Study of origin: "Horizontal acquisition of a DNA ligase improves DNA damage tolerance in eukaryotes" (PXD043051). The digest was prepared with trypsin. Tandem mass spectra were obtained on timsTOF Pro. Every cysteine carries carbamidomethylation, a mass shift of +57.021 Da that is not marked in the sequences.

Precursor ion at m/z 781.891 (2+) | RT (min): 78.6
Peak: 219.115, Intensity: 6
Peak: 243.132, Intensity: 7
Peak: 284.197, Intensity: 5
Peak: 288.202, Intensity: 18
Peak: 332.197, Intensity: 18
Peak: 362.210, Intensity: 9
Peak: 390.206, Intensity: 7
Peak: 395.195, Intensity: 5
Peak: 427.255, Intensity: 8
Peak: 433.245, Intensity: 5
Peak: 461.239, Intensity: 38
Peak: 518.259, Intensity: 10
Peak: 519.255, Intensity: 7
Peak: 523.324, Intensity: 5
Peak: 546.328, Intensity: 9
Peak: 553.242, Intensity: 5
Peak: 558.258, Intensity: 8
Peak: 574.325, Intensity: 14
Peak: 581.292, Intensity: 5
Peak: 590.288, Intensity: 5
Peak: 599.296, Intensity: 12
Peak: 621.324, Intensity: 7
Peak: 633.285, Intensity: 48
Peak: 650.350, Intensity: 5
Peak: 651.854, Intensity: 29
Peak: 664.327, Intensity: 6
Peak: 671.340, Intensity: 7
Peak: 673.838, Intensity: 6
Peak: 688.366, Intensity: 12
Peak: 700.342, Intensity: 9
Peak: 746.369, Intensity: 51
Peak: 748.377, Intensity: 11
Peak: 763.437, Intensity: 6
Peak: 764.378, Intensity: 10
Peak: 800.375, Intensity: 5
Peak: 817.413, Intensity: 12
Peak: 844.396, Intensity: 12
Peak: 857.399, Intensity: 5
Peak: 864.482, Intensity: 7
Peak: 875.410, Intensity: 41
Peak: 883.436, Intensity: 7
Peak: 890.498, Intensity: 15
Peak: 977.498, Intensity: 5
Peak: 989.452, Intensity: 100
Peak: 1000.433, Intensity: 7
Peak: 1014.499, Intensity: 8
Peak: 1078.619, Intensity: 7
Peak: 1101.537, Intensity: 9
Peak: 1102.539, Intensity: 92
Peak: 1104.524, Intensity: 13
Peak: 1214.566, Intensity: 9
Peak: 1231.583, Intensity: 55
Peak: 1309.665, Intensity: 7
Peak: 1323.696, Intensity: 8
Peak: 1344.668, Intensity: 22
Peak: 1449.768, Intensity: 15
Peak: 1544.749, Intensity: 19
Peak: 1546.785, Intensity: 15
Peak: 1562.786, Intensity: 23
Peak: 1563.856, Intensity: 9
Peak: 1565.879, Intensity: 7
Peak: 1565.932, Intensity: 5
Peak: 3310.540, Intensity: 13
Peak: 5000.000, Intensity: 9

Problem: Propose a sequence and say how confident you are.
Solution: FAIELNELDDDLR
Chance of being right: 99%

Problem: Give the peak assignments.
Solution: 219.115 b2, 288.202 y2, 332.197 b3, 427.255 int(AIEL), 433.245 a4, 461.239 b4, 518.259 y4, 546.328 a5, 574.325 b5, 633.285 y5, 664.327 y11-NH3++, 671.340 b6-NH3, 688.366 b6, 746.369 y6, 800.375 b7-NH3, 817.413 b7, 857.399 y7-H2O, 875.410 y7, 989.452 y8, 1102.539 y9, 1214.566 y10-NH3, 1231.583 y10, 1344.668 y11

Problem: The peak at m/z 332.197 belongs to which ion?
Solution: m/z 332.197 is labelled b3, which refers to the first 3 residues (FAI), charge 1+.